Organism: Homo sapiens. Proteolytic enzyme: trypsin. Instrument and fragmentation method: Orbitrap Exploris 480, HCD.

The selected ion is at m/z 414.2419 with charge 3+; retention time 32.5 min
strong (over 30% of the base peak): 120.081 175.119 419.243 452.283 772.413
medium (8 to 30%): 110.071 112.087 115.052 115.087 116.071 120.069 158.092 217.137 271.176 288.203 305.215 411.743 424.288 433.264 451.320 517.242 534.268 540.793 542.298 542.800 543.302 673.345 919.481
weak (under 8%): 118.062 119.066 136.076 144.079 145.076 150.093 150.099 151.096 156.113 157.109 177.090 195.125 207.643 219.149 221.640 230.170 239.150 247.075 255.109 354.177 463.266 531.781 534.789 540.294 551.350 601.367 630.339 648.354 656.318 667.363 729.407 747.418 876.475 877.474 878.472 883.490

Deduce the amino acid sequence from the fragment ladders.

Precursor m/z 414.2419, charge 3+, neutral mass 1239.704 Da.

y ions read from the C-terminal end; the starting point is water plus a proton (19.018):
y1 175.119: +156.101 = R
y2 288.203: +113.084 = L/I
y3 419.243: +131.040 = M
y4 534.268: +115.025 = D
What is left from the last y ion to MH+: 706.44 = a gap, not read here

b series, N-terminal end first, starting from the mass of a proton (1.007):
b1 452.283: +451.276 = F with the terminal +304.21
b2 551.350: +99.067 = V

Between the cleavages of b 551.350 and y 534.268, by the precursor mass: 156.10 = R

Peptide: [TMTpro]-FVRDMIR | calculated mass: 1239.708 Da. Note that the steps do not separate L from I.

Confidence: 0.99
Annotated peaks:
  112.087 imm. R-NH3
  120.081 imm. F
  157.109 y1-H2O
  158.092 y1-NH3
  175.119 y1
  247.075 int(DM)
  271.176 y2-NH3
  288.203 y2
  305.215 intact tag
  411.743 b4²⁺
  419.243 y3
  424.288 a1
  452.283 b1
  517.242 y4-NH3
  534.268 y4
  551.350 b2
  673.345 y5-NH3
  772.413 y6-NH3